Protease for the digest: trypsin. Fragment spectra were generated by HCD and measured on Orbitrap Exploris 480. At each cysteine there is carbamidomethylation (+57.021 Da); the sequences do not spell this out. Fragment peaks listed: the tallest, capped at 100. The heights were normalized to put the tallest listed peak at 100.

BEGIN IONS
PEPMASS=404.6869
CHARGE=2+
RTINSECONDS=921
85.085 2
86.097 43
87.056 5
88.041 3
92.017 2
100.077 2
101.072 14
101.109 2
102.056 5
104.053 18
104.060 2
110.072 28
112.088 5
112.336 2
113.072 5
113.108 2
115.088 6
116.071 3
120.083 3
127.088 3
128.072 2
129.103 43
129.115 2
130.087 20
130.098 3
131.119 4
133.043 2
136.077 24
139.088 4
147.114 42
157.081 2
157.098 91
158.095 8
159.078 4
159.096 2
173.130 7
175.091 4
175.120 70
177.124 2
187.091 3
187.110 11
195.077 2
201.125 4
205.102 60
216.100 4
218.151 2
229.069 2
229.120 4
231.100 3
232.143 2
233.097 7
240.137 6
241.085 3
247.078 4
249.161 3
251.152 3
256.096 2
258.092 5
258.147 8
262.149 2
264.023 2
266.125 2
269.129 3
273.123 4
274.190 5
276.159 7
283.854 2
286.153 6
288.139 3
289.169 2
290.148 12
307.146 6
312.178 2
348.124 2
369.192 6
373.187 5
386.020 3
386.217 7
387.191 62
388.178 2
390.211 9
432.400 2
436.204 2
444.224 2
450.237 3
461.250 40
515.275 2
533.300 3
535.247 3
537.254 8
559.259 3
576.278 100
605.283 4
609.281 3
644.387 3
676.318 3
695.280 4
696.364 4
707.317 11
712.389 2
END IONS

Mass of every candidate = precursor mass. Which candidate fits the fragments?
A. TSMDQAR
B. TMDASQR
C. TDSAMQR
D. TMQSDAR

Choice B (TMDASQR).

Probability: 0.95
Peak labels: {"y(1) +R": 175.120, "y(3) +SQ": 390.211, "y(4) +A": 461.250, "y(5) +D": 576.278, "y(6) +M": 707.317, "b(2) +TM": 233.097, "b(3) +D": 348.124, "y(1)-NH3": 158.095, "y(2)-NH3": 286.153, "y(3)-NH3": 373.187, "y(4)-NH3": 444.224, "a(2)": 205.102, "immonium D": 88.041, "immonium Q": 101.072, "immonium M": 104.053, "immonium R-NH3": 112.088, "immonium R": 129.115, "y(1)-NH3 M+1": 159.096}